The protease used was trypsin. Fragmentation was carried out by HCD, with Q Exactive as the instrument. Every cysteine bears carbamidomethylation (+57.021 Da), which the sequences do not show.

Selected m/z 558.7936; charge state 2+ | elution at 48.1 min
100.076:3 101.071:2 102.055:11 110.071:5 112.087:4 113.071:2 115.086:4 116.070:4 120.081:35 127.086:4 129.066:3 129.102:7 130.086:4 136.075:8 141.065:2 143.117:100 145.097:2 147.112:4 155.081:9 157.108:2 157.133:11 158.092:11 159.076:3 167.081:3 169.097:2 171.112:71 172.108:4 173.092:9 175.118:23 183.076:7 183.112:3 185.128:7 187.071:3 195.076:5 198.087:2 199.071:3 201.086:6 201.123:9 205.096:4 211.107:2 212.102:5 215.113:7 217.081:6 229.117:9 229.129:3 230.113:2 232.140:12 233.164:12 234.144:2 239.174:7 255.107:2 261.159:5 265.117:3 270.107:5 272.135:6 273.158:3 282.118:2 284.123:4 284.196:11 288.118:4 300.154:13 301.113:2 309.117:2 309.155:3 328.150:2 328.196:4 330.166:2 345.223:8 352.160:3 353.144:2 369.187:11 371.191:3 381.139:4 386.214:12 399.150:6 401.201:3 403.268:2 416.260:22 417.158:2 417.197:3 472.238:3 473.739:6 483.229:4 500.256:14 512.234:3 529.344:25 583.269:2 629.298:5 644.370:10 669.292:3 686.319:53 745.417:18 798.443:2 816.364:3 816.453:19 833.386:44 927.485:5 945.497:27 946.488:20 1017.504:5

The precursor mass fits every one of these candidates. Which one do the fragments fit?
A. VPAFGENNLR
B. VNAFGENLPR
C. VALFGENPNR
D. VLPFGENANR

C fits best.

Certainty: 0.99
Peak assignments:
- 143.117: a2
- 171.112: b2
- 686.319: y6
- 833.386: y7
- 120.081: imm(F)
- 175.118: y1
- 500.256: y4
- 233.164: internal-LF-CO
- 386.214: y3
- 158.092: y1-NH3
- 102.055: imm(E)
- 369.187: y3-NH3
- 284.196: b3
- 157.133: internal-AL-CO
- 185.128: internal-AL
- 473.739: y8^2
- 272.135: y2-NH3
- 629.298: y5
- 261.159: internal-LF
- 1017.504: y9
- 212.102: internal-NP
- 112.087: imm(R-NH3)
- 205.096: internal-FG
- 483.229: y4-NH3
- 187.071: internal-GE
- 417.197: y7^2
- 669.292: y6-NH3
- 159.076: internal-GE-CO
- 816.364: y7-NH3
- 157.108: y1-H2O
- 301.113: internal-GEN